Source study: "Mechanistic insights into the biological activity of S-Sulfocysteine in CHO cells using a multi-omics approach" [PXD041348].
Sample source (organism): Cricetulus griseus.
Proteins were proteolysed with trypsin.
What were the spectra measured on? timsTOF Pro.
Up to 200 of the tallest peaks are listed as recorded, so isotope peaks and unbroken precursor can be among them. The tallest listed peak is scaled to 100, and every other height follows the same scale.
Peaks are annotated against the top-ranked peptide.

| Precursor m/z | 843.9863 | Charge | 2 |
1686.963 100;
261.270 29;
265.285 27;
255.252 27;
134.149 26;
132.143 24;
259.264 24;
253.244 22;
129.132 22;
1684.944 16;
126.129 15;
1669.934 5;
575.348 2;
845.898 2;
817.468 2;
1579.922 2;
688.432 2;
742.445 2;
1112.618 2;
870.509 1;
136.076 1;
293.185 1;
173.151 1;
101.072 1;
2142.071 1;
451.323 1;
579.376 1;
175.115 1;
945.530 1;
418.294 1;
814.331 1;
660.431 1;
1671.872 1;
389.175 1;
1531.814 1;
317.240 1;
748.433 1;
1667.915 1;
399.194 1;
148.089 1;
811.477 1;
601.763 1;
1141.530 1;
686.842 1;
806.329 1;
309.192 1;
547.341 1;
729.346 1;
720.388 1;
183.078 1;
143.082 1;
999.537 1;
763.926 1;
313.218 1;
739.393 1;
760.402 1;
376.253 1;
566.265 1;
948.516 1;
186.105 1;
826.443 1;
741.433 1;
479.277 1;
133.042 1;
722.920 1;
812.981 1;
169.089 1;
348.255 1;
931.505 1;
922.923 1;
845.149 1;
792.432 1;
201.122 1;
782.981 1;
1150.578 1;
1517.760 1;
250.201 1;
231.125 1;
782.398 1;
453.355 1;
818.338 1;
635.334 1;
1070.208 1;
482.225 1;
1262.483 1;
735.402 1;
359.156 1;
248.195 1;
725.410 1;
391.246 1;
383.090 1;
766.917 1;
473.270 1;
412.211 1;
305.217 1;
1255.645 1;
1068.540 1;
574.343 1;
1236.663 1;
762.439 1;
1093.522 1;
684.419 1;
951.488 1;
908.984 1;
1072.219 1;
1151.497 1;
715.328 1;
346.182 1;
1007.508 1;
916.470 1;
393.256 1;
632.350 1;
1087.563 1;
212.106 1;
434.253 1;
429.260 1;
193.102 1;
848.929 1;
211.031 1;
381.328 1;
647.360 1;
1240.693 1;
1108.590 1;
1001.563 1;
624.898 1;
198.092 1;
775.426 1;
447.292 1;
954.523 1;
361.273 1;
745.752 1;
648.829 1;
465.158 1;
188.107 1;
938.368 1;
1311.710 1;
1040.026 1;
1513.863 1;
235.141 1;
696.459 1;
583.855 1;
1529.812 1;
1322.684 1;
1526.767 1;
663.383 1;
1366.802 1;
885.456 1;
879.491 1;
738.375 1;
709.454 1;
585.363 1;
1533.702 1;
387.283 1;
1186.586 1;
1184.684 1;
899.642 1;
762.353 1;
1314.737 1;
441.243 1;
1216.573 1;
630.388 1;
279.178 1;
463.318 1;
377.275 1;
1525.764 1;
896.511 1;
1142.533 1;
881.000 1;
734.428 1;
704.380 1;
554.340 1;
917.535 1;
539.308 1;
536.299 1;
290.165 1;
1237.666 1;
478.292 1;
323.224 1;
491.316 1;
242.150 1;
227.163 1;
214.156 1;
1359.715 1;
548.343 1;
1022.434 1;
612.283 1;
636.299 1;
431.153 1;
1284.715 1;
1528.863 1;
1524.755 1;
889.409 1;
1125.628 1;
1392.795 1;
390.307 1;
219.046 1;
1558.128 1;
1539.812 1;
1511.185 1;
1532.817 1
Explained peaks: y1 +K[TMTpro] 451.323, y2 +Q 579.376, y3 +Y 742.445, y4 +Q 870.509, y5 +E 999.537, y6 +L 1112.618, y7 +Q 1240.693, y8 +A 1311.710, b1 +[TMTpro]-A 376.253, b2 +A 447.292, b3 +Q 575.348, b4 +L 688.432, b5 +E 817.468, b6 +Q 945.530, b7 +Y 1108.590, b8 +Q 1236.663, y3-NH3 725.410, y8-H2O++ 647.360, a1 348.255, a6 917.535, p 1686.963, Q immonium 101.072, Y immonium 136.076, tag ion 305.217, reporter ion 126.129, reporter ion 129.132, reporter ion 132.143, reporter ion 134.149, b8 iso1 1237.666
Plausible peptides:
  [TMTpro]-AAQLEQYQK[TMTpro]	85%
Molecular formula: C63[13C]14H125N15[15N]4O22
Theoretical neutral mass: 1685.9598 Da
Share of listed intensity explained: 51%
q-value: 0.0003
Cleavage: one end was not made by the enzyme